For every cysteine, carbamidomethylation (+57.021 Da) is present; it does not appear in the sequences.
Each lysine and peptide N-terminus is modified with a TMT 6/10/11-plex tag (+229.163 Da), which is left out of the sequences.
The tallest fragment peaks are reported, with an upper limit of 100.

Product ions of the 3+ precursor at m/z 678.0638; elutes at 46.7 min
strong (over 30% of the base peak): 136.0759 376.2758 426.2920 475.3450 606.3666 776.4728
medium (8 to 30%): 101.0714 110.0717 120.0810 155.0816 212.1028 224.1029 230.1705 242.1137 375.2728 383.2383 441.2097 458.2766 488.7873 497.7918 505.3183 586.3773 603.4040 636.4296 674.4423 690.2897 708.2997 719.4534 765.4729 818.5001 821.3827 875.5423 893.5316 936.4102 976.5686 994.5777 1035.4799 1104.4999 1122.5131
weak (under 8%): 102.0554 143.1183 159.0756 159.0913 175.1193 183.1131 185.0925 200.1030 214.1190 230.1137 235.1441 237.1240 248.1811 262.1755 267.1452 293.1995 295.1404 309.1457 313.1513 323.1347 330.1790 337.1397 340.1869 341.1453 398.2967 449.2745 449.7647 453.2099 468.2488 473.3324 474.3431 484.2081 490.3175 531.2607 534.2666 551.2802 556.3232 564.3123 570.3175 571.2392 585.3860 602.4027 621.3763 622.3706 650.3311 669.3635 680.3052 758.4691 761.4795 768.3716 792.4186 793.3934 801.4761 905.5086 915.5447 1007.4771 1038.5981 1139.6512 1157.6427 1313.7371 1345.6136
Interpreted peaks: {"imm Q": 101.0714, "imm E": 102.0554, "imm Y": 136.0759, "internal QT-H2O": 212.1028, "internal QT": 230.1137, "cleaved tag": 230.1705, "internal PLE": 340.1869, "y1": 376.2758, "a2": 398.2967, "b2": 426.2920, "internal PLEQ": 468.2488, "y2": 505.3183, "y3": 606.3666, "b4": 636.4296, "y4": 719.4534, "y5-H2O": 758.4691, "b5": 765.4729, "y5": 776.4728, "y6": 875.5423, "b6": 893.5316, "b7-H2O": 976.5686, "b7": 994.5777, "y7": 1038.5981, "y8": 1139.6512, "b8": 1157.6427, "b10": 1313.7371}
Rank 1: PVPLEQTYVGITEK [confident]
Modified residues: only the fixed ones
Precursor error: +1.9 ppm
Residues the ladder does not order: P1-V2, P3-L4

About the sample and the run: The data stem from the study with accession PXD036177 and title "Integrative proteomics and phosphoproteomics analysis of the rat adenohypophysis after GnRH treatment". Species: Rattus norvegicus. Protein digestion was performed with trypsin. Fragment spectra were generated by HCD and measured on Q Exactive HF.